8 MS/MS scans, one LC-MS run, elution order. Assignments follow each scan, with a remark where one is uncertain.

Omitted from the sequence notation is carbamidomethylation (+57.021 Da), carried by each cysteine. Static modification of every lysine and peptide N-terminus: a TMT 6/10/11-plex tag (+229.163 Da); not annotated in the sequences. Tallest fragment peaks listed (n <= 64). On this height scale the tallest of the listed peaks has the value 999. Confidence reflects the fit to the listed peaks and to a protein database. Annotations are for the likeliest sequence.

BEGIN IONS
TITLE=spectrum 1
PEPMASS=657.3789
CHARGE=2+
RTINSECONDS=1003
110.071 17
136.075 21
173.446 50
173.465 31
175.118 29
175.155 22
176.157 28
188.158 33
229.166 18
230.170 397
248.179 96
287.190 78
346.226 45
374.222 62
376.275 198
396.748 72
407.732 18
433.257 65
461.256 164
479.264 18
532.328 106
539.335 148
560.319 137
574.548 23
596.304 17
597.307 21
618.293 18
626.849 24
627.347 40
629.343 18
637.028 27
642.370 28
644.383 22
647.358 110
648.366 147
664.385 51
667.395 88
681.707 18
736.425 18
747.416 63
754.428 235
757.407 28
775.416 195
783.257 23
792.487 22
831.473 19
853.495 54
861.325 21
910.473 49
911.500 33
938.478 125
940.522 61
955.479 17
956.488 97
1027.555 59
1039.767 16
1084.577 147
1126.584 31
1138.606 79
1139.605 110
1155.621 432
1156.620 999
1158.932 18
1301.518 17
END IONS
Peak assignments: 376.275 is y1, 539.335 is y2, 667.395 is y3, 754.428 is y4, 853.495 is y5, 940.522 is y6, 1027.555 is y7, 287.190 is b1, 374.222 is b2, 461.256 is b3, 560.319 is b4, 647.358 is b5, 775.416 is b6, 938.478 is b7, 736.425 is y4-H2O, 629.343 is b5-H2O, 757.407 is b6-H2O, 346.226 is a2, 433.257 is a3, 532.328 is a4, 747.416 is a6, 648.366 is precursor-H2O++, 136.075 is imm Y, 230.170 is tag ion
Candidate: GSSVSQYK [99%]
Precursor mass error: +3.0 ppm

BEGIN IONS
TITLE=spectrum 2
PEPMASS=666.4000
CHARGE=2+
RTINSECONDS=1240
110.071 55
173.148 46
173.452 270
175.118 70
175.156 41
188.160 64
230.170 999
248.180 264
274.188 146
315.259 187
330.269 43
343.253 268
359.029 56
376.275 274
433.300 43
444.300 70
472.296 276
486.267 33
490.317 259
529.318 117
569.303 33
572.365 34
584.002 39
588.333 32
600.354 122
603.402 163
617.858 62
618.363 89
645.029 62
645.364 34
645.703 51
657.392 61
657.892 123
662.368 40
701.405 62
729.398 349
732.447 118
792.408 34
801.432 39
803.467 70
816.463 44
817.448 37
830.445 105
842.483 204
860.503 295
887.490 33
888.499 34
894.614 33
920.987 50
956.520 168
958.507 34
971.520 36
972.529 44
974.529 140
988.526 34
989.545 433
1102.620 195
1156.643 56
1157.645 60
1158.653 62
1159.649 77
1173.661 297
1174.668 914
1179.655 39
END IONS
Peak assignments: 376.275 is y1, 490.317 is y2, 603.402 is y3, 732.447 is y4, 860.503 is y6, 989.545 is y7, 343.253 is b1, 472.296 is b2, 529.318 is b3, 600.354 is b4, 729.398 is b5, 842.483 is b6, 956.520 is b7, 486.267 is y7-H2O++, 315.259 is a1, 444.300 is a2, 701.405 is a5, 657.392 is precursor-H2O++, 657.892 is precursor-NH3++, 230.170 is tag ion
Candidate: IEGAEINK [70%]; else LEGAEINK [30%]
Leucine and isoleucine cannot be told apart here.

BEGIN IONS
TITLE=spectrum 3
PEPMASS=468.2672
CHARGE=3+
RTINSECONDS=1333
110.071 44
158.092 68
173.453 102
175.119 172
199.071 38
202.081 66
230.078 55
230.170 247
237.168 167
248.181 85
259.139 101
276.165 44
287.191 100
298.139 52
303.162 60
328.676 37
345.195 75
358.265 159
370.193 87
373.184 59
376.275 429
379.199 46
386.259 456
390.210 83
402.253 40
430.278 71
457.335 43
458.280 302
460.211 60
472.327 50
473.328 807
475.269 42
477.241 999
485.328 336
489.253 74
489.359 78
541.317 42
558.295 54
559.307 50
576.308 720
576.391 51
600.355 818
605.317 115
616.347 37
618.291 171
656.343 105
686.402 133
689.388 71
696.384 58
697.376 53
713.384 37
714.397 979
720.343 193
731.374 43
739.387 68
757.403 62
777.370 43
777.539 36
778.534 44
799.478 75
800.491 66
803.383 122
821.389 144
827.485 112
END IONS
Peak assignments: 175.119 is y1, 276.165 is y2, 390.210 is y3, 477.241 is y4, 576.308 is y5, 689.388 is y6, 287.191 is b1, 386.259 is b2, 485.328 is b3, 600.355 is b4, 714.397 is b5, 827.485 is b6, 158.092 is y1-NH3, 259.139 is y2-NH3, 373.184 is y3-NH3, 460.211 is y4-NH3, 558.295 is y5-H2O, 696.384 is b5-H2O, 697.376 is b5-NH3, 358.265 is a2, 457.335 is a3, 686.402 is a5, 202.081 is internal SN, 230.078 is internal DN, 230.170 is tag ion
Candidate: GVVDNLVSNTR [99%]
Precursor mass error: +1.3 ppm

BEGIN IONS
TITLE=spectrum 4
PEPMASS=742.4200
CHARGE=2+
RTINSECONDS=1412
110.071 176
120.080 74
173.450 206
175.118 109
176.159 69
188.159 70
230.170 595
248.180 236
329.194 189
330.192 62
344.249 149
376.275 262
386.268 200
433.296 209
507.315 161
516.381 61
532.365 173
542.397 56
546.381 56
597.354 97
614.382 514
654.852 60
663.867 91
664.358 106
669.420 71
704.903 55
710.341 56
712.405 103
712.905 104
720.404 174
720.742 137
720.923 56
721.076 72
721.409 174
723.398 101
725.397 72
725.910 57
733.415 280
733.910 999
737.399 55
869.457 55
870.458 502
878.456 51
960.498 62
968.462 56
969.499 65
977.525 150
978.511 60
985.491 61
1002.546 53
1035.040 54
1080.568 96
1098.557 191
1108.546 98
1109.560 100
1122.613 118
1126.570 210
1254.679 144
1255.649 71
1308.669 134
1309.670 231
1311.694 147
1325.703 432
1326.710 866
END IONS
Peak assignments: 376.275 is y1, 507.315 is y2, 723.398 is y4, 870.458 is y5, 985.491 is y6, 1098.557 is y7, 386.268 is b1, 614.382 is b3, 977.525 is b6, 1108.546 is b7, 968.462 is y6-NH3, 1080.568 is y7-H2O, 597.354 is b3-NH3, 960.498 is b6-NH3, 733.415 is precursor-H2O++, 733.910 is precursor-NH3++, 120.080 is imm F, 230.170 is tag ion
Candidate: RLDFSEMK [95%]
Precursor mass error: -1.1 ppm

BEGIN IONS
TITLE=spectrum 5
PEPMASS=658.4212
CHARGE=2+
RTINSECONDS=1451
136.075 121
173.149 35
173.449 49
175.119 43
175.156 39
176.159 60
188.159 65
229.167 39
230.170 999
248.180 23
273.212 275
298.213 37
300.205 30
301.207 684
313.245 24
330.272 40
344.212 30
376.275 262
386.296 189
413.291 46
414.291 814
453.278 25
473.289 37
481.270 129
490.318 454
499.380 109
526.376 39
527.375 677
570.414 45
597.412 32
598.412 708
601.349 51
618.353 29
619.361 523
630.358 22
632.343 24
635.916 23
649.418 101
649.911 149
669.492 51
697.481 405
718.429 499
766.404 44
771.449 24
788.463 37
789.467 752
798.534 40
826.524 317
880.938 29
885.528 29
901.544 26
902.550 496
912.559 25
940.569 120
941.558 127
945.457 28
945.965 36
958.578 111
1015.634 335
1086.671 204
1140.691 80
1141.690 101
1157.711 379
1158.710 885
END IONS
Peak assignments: 376.275 is y1, 490.318 is y2, 619.361 is y3, 718.429 is y4, 789.467 is y5, 902.550 is y6, 1015.634 is y7, 301.207 is b1, 414.291 is b2, 527.375 is b3, 598.412 is b4, 697.481 is b5, 826.524 is b6, 940.569 is b7, 473.289 is y2-NH3, 601.349 is y3-H2O, 771.449 is y5-H2O, 885.528 is y6-NH3, 273.212 is a1, 386.296 is a2, 499.380 is a3, 570.414 is a4, 649.418 is precursor-H2O++, 649.911 is precursor-NH3++, 298.213 is internal LLA, 230.170 is tag ion
Candidate: ALLAVENK [99%]
Precursor mass error: +0.1 ppm

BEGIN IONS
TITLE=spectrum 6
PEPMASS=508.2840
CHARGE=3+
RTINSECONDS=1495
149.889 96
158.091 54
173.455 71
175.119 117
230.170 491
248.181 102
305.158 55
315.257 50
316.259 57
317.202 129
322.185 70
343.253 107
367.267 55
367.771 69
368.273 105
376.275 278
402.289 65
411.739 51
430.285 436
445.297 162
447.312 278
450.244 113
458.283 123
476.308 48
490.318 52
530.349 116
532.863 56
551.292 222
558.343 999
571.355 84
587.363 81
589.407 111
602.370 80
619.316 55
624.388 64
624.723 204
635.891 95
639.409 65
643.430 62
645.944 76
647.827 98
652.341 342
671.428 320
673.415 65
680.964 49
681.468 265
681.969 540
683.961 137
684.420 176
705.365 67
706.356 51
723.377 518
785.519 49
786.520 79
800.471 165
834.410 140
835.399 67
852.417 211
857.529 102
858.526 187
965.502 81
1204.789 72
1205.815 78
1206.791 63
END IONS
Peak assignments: 175.119 is y1, 322.185 is y2, 450.244 is y3, 551.292 is y4, 652.341 is y5, 723.377 is y6, 852.417 is y7, 965.502 is y8, 317.202 is b1, 430.285 is b2, 558.343 is b3, 671.428 is b4, 800.471 is b5, 158.091 is y1-NH3, 305.158 is y2-NH3, 705.365 is y6-H2O, 706.356 is y6-NH3, 834.410 is y7-H2O, 835.399 is y7-NH3, 402.289 is a2, 530.349 is a3, 643.430 is a4, 230.170 is tag ion
Candidate: SLQLEATTQFR [99%]
Precursor mass error: -3.4 ppm

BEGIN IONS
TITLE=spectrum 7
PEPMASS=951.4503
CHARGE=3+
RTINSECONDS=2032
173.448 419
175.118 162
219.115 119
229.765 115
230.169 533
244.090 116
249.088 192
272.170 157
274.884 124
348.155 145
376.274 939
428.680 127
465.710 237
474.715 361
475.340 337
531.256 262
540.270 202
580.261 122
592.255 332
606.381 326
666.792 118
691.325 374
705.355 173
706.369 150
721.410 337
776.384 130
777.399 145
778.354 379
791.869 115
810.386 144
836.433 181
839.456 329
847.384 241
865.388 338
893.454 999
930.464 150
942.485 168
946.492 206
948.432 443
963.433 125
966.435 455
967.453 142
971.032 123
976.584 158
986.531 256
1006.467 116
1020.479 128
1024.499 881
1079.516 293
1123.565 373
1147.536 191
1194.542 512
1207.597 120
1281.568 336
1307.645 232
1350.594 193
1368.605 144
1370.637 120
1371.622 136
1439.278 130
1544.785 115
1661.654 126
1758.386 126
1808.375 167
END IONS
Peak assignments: 376.274 is y1, 475.340 is y2, 606.381 is y3, 721.410 is y4, 836.433 is y5, 893.454 is y6, 1024.499 is y7, 1123.565 is y8, 592.255 is b3, 691.325 is b4, 778.354 is b5, 865.388 is b6, 966.435 is b7, 1079.516 is b8, 1194.542 is b9, 1281.568 is b10, 1368.605 is b11, 1307.645 is y10-CH4SO, 847.384 is b6-H2O, 948.432 is b7-H2O, 1350.594 is b11-H2O, 249.088 is internal TM(+15.99), 348.155 is internal TM(+15.99)V, 230.169 is tag ion
Candidate: CSDVSSTIDSSLTM(+15.99)VMGDDMVK [99%]
Precursor mass error: -2.6 ppm

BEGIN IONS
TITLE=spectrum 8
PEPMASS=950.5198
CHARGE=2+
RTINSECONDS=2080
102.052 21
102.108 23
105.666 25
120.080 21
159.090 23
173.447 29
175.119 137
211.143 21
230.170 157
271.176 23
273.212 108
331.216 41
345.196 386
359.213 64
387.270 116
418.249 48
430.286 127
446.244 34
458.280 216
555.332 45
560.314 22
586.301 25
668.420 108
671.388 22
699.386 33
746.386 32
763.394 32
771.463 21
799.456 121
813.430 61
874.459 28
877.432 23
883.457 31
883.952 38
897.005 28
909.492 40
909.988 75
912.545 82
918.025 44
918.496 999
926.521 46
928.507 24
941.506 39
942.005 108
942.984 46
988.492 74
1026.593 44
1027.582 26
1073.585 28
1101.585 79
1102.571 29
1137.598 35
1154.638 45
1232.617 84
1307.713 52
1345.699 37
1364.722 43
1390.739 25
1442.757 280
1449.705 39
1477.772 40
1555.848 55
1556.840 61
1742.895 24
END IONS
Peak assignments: 175.119 is y1, 560.314 is y5, 746.386 is y6, 874.459 is y7, 988.492 is y8, 1101.585 is y9, 1232.617 is y10, 1345.699 is y11, 1442.757 is y12, 1555.848 is y13, 345.196 is b1, 458.280 is b2, 555.332 is b3, 668.420 is b4, 799.456 is b5, 912.545 is b6, 1026.593 is b7, 1154.638 is b8, 430.286 is a2, 771.463 is a5, 941.506 is precursor-H2O++, 942.005 is precursor-NH3++, 211.143 is internal LP, 159.090 is imm W, 230.170 is tag ion, 1556.840 is y13 13C
Candidate: DLPLMINQWANVTR [99%]
Precursor mass error: +0.6 ppm

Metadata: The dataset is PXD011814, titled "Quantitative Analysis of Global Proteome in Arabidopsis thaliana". The sample under study is from Arabidopsis thaliana. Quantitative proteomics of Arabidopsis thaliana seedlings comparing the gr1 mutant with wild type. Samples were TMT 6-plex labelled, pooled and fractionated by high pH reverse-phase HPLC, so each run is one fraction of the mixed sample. Liquid nitrogen grinding, urea lysis, TCA precipitation, trypsin digestion, TMT 6-plex labelling, high pH RP-HPLC into 18 fractions, nanoLC-MS/MS on Q Exactive with EASY-nLC 1000. The sample: material: seedling. The protein sample was treated with trypsin for digestion. The instrument in this experiment was Q Exactive; ions were fragmented by HCD.